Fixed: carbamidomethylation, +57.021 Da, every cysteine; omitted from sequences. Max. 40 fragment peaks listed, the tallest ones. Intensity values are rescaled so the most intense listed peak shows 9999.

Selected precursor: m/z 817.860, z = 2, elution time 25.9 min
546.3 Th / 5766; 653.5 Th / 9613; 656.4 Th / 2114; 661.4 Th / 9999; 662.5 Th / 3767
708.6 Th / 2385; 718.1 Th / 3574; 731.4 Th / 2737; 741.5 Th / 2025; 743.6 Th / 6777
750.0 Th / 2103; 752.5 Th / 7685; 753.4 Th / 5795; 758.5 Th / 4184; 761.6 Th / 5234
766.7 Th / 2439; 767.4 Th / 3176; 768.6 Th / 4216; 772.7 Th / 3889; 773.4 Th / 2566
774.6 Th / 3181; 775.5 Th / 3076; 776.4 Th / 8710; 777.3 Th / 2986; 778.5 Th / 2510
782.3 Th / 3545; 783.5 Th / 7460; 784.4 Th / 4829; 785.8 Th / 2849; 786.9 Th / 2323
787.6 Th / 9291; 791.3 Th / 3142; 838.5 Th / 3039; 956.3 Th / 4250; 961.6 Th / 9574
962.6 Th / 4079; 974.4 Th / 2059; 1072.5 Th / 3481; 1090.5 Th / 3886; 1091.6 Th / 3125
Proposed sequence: EAESQEGKDDREEI - almost certain
Modified residues: none | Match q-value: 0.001 | Precursor neutral mass: 1633.705 Da | Residues whose order the peaks leave open: E1-A2, S4-Q5, R11-I14
Annotation: 661.4 [y5+] | 653.5 [y11++] | 961.6 [y8+] | 776.4 [y6+] | 546.3 [y4+] | 962.6 [y8+ iso1] | 1090.5 [y9+] | 662.5 [y5+ iso1] | 718.1 [y12++] | 1091.6 [y9+ iso1] | 777.3 [y6+ iso1] | 731.4 [b7+] | 656.4 [b6-H2O+] | 974.4 [b9+]

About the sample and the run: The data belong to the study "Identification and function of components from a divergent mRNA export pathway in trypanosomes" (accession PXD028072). Species sampled: Trypanosoma cruzi Dm28c. The sample: strain: Dm28c; treatment: pull-down bait TcSub2. Digested with trypsin. Acquisition was done on LTQ Orbitrap XL ETD. Fragment m/z values are accurate only to about 0.5.